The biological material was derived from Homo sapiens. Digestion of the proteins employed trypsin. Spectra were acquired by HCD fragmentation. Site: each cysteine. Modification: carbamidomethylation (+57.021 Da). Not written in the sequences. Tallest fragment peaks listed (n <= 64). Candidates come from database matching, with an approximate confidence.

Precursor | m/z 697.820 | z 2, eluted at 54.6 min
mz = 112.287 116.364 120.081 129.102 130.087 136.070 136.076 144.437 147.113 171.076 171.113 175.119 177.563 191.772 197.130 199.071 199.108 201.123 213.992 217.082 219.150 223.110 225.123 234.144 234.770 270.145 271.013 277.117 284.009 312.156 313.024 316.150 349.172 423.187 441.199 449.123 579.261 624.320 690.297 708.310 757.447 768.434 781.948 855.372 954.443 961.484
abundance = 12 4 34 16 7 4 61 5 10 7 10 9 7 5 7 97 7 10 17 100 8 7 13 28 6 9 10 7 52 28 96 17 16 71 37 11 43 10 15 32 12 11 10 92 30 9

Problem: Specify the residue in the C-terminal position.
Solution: Residue: lysine (K).

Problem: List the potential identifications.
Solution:
1. [Gln->pyro-Glu]-QLSEVFETEDSK - 99%

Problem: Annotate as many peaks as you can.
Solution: 120.08 -> F immonium; 129.10 -> y(1)-H2O; 130.09 -> y(1)-NH3; 147.11 -> y(1); 197.13 -> a(2); 199.07 -> int. SE-H2O; 201.12 -> int. LS; 217.08 -> int. SE; 225.12 -> b(2); 234.14 -> y(2); 277.12 -> int. FE; 312.16 -> b(3); 316.15 -> int. SEV; 349.17 -> y(3); 423.19 -> b(4)-H2O; 441.20 -> b(4); 579.26 -> y(5); 690.30 -> y(6)-H2O; 708.31 -> y(6); 855.37 -> y(7); 954.44 -> y(8)

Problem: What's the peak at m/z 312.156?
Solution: That's b(3) at m/z 312.156, in other words the first 3 residues (QLS), charge 1+.